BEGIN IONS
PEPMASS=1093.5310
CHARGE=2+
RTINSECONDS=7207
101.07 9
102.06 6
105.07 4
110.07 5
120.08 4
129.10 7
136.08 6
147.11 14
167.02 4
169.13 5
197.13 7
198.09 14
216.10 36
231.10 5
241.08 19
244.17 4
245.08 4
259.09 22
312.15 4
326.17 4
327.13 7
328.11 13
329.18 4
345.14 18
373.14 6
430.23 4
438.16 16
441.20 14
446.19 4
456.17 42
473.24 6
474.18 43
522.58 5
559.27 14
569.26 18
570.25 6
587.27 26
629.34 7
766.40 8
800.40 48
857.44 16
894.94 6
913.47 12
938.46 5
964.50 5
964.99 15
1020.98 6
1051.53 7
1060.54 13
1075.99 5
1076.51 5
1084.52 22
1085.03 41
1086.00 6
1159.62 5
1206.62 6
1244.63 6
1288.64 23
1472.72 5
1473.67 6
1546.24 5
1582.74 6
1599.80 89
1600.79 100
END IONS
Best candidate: EESQIPVDEVFFHRYYK (firm, 99%)
Elemental formula: C102H144N24O30 | Calculated mass: 2185.0480 Da | Error: -0.3 ppm | Bond coverage: 11 of 16 | Residues whose order the peaks leave open: S3-Q4, P6-D8
Fragment ions: y1 147.11 | y3 473.24 | y4 629.34 | y5 766.40 | y6 913.47 | y7 1060.54 | y8 1159.62 | y9 1288.64 | y12 1599.80 | y12 2+ 800.40 | y15 2+ 964.50 | b2 259.09 | b4 474.18 | b5 587.27 | y1-H2O 129.10 | y12-NH3 1582.74 | b2-H2O 241.08 | b3-H2O 328.11 | b4-H2O 456.17 | b5-H2O 569.26 | b5-NH3 570.25 | a1 102.06 | a2 231.10 | a4 446.19 | a5 559.27 | p-H2O 2+ 1084.52 | p-NH3 2+ 1085.03 | int PV-CO 169.13 | int PV 197.13 | int SQ-H2O 198.09 | int SQ 216.10 | int DE 245.08 | int PVD 312.15 | int YY 327.13 | int SQI 329.18 | int ESQ 345.14 | int PVDE 441.20 | Imm-Q 101.07 | Imm-H 110.07 | Imm-F 120.08 | Imm-Y 136.08 | y12 isotope 1600.79

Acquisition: The sample derives from Homo sapiens. Experimental condition: method: Q Exactive, LC-MS/MS. The digestion used trypsin. Dissociation method: HCD.